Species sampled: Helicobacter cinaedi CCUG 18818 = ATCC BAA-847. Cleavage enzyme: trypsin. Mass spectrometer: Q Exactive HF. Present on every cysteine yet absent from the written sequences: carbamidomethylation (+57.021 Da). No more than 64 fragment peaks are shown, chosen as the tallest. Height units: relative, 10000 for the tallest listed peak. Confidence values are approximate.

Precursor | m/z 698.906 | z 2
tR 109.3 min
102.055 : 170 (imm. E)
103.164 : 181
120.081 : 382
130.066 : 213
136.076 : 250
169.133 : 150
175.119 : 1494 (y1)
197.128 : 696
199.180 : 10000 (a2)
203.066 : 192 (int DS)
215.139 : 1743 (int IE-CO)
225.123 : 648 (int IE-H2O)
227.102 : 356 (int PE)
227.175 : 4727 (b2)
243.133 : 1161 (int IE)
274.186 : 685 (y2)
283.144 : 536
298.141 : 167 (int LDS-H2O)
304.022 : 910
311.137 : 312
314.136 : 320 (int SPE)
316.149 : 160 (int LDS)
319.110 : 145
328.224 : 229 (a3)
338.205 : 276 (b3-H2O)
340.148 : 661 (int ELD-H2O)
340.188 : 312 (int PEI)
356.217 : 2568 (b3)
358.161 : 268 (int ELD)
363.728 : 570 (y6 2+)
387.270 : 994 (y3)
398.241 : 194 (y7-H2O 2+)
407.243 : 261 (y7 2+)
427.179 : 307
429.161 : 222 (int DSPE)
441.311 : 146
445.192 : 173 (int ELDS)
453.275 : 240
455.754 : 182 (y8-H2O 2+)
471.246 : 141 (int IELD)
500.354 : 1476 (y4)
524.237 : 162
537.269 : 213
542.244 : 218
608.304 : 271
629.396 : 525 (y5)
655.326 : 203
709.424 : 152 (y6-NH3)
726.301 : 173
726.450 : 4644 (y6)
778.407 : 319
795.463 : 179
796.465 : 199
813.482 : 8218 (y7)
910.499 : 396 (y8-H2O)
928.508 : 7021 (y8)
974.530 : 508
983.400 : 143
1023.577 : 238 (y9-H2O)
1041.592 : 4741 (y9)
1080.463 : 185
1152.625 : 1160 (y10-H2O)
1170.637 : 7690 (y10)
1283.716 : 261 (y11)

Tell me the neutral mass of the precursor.
1395.797 Da = 2 × (m/z − 1.00728).

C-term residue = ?
R, arginine.

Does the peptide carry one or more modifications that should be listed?
No, none to report.

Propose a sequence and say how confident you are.
LIELDSPEIIVR
Confidence in the match: near certain
Probable second peptide in the scan: FYNPVGLAAGFDK/2 at m/z 699.86, with b2 311.137 | y5 537.269 | y6 608.304 | y8 778.407 | y10 974.530